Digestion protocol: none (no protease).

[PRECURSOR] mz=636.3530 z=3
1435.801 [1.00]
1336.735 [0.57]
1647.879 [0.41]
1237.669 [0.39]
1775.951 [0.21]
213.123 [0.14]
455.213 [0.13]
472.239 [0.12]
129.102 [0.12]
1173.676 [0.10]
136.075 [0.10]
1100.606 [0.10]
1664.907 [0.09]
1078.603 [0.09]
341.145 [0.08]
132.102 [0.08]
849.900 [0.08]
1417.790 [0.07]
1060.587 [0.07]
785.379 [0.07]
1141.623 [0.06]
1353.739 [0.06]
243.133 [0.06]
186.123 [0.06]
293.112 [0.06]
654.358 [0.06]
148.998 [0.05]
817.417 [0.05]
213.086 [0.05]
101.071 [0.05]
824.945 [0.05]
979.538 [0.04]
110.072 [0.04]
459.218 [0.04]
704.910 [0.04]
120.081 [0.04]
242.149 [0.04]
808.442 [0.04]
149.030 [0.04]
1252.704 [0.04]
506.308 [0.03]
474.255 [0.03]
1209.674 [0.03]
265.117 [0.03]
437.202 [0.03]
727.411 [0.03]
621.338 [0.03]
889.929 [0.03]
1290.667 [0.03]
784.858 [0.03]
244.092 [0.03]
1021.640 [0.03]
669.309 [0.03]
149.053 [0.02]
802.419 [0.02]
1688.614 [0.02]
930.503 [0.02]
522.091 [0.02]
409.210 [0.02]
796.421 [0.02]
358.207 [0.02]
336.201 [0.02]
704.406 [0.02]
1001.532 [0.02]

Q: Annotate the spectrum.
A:
132.102: y1 +L
472.239: y4 +PDQ
358.207: b4
654.358: b7 +PAQ
817.417: b8 +Y
409.210: b8²⁺
930.503: b9 +I
1001.532: b10 +A
1100.606: b11 +V
1237.669: b12 +H
1336.735: b13 +V
1435.801: b14 +V
1647.879: b16 +PD
1775.951: b17 +Q
242.149: y2-H2O
243.133: y2-NH3
455.213: y4-NH3
1417.790: b14-H2O
1209.674: a12
186.123: internal-GK
213.086: internal-PD
244.092: internal-DQ
336.201: internal-VHV
341.145: internal-PDQ
101.071: imm. Q
110.072: imm. H
136.075: imm. Y

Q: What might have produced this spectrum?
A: ATGKPAQYIAVHVVPDQL (99%)

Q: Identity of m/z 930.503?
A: It is b9 at m/z 930.503: the first 9 residues (ATGKPAQYI), charge 1+.